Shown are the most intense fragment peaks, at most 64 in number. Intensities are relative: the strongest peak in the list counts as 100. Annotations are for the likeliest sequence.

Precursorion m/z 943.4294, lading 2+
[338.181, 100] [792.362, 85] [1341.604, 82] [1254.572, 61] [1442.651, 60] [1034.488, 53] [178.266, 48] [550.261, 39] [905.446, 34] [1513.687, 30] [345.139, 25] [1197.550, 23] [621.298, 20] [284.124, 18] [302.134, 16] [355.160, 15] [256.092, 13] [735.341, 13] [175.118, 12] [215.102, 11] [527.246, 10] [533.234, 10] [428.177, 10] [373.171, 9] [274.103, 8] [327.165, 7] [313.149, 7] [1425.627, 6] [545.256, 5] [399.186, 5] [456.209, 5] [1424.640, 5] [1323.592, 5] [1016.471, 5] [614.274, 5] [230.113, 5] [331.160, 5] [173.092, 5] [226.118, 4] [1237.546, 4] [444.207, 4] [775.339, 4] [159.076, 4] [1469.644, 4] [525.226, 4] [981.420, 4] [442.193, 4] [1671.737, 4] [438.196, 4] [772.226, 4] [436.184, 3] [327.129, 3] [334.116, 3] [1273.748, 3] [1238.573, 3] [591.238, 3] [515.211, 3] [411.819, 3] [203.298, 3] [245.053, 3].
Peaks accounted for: 159.076 int SA; 173.092 int AT; 175.118 y1; 215.102 b2; 230.113 int SAA; 256.092 int DSA-H2O; 274.103 int DSA; 284.124 b3-H2O; 302.134 b3; 331.160 int SAAT; 338.181 y2; 345.139 int DSAA; 355.160 b4-H2O; 373.171 b4; 436.184 y3-NH3; 444.207 b5; 527.246 b6-H2O; 533.234 y4-NH3; 545.256 b6; 550.261 y4; 614.274 b7-H2O; 621.298 y5; 735.341 y6; 775.339 y7-NH3; 792.362 y7; 905.446 y8; 981.420 b10; 1016.471 y9-H2O; 1034.488 y9; 1197.550 y10; 1237.546 y11-NH3; 1254.572 y11; 1323.592 y12-H2O; 1341.604 y12; 1424.640 y13-H2O; 1425.627 y13-NH3; 1442.651 y13; 1513.687 y14
Sequence: VDSAATSGYEIGNAPDYR (confident)
Molecular formula: C80H120N22O31
Precursor error: -2.5 ppm
Share of listed intensity explained: 86%
Cleavages seen: 15 of 17
Observed mass: 1884.844 Da
Order not fixed by the main ion series: V1-D2, P15-D16

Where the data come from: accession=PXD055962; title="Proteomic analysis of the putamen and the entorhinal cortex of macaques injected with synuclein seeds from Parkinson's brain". Sample conditions: organism: Papio (baboon). The proteins had been digested by trypsin. Instrument and fragmentation method: Orbitrap Fusion Lumos, HCD.